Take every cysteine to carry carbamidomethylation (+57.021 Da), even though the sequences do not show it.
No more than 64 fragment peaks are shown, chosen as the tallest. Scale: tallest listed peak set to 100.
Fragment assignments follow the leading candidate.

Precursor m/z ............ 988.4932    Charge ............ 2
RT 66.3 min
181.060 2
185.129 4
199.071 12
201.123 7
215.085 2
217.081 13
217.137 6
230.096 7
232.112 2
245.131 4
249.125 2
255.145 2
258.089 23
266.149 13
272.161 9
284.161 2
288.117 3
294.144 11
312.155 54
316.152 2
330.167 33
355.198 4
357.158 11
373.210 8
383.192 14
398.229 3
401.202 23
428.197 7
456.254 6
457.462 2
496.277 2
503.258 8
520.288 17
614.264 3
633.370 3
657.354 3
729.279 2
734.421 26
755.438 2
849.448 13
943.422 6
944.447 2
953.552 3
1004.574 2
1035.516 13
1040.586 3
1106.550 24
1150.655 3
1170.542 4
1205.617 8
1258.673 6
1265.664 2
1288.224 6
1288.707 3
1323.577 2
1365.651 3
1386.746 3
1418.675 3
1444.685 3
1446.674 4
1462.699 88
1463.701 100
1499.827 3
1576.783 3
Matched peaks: 520.288 = y4; 633.370 = y5 +L; 734.421 = y6 +T; 849.448 = y7 +D; 1035.516 = y9 +GE; 1106.550 = y10 +A; 1205.617 = y11 +V; 1365.651 = y12 +C; 1462.699 = y13 +P; 217.081 = b2 +ES; 330.167 = b3 +L; 401.202 = b4 +A; 503.258 = y4-17; 1444.685 = y13-18; 199.071 = b2-18; 312.155 = b3-18; 383.192 = b4-18; 496.277 = b5-18; 373.210 = a4; 185.129 = internal LA; 201.123 = internal SL; 230.096 = internal PC-28; 249.125 = internal TF; 258.089 = internal PC; 272.161 = internal SLA; 357.158 = internal PCV; 428.197 = internal PCVA; 614.264 = internal PCVAGE; 1463.701 = y13 13C
Interpretation: ESLAIPCVAGEDTLPTFR 0.99
Modifications: only the fixed ones | Elemental formula: C86H138N22O29S | Calculated monoisotopic mass: 1974.9721 Da | Share of listed intensity explained: 81% | Cleavages seen: 12 of 17 | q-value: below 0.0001 | Species: Leishmania mexicana | Residues whose order the peaks leave open: E1-S2, G10-E11, P15-R18

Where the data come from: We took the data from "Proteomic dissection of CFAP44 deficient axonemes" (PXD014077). Source species: Leishmania mexicana MHOM/GT/2001/U1103. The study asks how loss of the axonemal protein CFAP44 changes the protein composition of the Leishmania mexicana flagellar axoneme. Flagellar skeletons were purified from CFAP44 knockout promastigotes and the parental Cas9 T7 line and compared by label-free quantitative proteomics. Recorded for this sample: strain: MHOM/GT/2001/U1103 Cas9 T7; material: flagellar skeletons (axonemes) of promastigotes; genotype: parental (Cas9 T7); extract: detergent- and salt-insoluble flagellar skeleton fraction. The digestion used trypsin. Instrument: Q Exactive; fragmentation: HCD.